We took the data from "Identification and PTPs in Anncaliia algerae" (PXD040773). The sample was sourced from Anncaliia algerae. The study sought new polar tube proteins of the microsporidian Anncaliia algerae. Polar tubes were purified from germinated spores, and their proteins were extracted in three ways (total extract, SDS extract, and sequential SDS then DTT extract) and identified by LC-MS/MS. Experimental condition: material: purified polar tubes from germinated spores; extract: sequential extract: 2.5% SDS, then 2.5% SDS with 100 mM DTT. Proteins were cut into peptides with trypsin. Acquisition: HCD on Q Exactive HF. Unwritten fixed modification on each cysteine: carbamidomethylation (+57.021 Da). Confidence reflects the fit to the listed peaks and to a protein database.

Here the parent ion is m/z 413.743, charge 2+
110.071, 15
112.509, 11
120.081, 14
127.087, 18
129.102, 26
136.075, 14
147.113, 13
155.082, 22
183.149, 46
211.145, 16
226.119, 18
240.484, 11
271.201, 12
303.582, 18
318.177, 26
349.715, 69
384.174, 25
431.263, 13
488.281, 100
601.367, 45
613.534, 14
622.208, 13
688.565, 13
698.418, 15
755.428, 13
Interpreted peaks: y1 = 147.113, y3 = 318.177, y4 = 431.263, y5 = 488.281, y6 = 601.367, y7 = 698.418, y7^2 = 349.715, y8 = 755.428, b3 = 226.119, y1-H2O = 129.102, int(GP-CO) = 127.087, int(GP) = 155.082, int(PL-CO) = 183.149, int(PL) = 211.145
Best hit: AGPLGLNGK - 0.99
Mods: none
Elemental formula: C36H63N11O11
Theoretical neutral mass: 825.4709 Da
Cleavages seen: 7 of 8
Protein match: 60S ribosomal protein L12 (H312_00308, A0A059F503)
Protein positions: 35-43
Organism: Anncaliia algerae
Order not shown by the fragments: N7-G8